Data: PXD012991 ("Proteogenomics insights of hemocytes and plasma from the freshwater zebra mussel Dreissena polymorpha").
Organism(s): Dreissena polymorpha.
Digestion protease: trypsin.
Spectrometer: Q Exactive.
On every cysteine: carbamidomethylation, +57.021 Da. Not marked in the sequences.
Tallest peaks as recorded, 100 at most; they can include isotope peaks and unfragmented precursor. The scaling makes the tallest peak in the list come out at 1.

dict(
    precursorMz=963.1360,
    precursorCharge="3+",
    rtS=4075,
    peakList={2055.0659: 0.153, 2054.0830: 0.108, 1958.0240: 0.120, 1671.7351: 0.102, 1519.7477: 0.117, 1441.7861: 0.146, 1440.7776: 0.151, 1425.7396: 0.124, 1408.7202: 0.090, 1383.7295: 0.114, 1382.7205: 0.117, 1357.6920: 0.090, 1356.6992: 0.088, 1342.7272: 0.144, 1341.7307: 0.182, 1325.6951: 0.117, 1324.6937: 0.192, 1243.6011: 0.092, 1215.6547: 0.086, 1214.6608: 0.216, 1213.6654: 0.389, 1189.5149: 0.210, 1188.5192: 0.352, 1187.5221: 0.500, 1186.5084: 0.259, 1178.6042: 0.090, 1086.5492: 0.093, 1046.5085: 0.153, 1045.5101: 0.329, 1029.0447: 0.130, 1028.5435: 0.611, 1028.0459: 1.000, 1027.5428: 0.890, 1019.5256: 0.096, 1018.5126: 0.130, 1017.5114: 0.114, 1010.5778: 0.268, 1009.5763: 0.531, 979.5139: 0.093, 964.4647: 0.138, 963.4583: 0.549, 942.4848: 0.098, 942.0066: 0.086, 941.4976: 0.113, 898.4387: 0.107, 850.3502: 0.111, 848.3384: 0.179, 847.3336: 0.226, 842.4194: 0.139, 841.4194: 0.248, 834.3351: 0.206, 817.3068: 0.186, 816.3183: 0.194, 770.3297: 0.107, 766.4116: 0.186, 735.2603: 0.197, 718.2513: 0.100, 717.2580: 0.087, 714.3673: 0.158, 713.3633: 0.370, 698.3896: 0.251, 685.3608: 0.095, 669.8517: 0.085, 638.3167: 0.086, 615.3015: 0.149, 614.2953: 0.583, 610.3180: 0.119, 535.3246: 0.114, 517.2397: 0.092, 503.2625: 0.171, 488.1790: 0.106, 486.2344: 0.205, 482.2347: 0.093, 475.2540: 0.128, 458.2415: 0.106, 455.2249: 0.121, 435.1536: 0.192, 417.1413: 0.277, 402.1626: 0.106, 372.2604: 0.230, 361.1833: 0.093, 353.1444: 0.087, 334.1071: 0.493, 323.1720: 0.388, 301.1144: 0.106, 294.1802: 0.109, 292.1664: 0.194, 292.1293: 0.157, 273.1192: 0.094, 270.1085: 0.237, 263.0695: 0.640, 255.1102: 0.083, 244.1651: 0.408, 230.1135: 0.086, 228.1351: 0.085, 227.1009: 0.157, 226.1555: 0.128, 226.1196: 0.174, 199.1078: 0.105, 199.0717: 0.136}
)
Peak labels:
ion	m/z
y17^2 iso1	1028.0459
y17^2	1027.5428
b2	263.0695
y17^2 iso2	1028.5435
PPQYQ internal	614.2953
y8	1009.5763
b3	334.1071
y2	244.1651
y10	1213.6654
PPQ internal	323.1720
PPQYQV internal	713.3633
b4-H2O	417.1413
y8 iso1	1010.5778
y5	698.3896
b3-CH4SO	270.1085
y3	372.2604
y10 iso1	1214.6608
b8	834.3351
PPQY internal	486.2344
b7	735.2603
b8-H2O	816.3183
y11-NH3	1324.6937
b4	435.1536
PTIYYK internal	766.4116
b8-NH3	817.3068
y11	1341.7307
PPQYQV internal iso1	714.3673
y12	1440.7776
PPQYQ internal iso1	615.3015
y12 iso1	1441.7861
y11 iso1	1342.7272
b2-CH4SO	199.0717
y17^2 iso3	1029.0447
y2-H2O	226.1555
PTIY internal	475.2540
y11-NH3 iso1	1325.6951
y4	535.3246
VPP internal	294.1802
y17	2054.0830
b8-CH4SO	770.3297
b5-H2O	488.1790
TAND internal	402.1626
AND internal	301.1144
PQYQ internal	517.2397
b7-H2O	717.2580
PTIYY internal	638.3167
y10 iso2	1215.6547
Best match: M(+15.99)DATANDVPPQYQVQGFPTIYYKPK
Certainty: secure
Modified residues: oxidation on M1
Calculated mass: 2886.3898 Da
Precursor error: -1.3 ppm
Share of listed intensity explained: 61%
Cleavages seen: 13 of 24
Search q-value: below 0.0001
Protein match: Protein disulfide-isomerase (DPMN_114495, A0A9D4QRL5)
Protein positions: 419-443
Protein's organism: Dreissena polymorpha
Order taken from the database: M1-D2, A5-D7, P9-Q13, G16-F17, P18-I20, P24-K25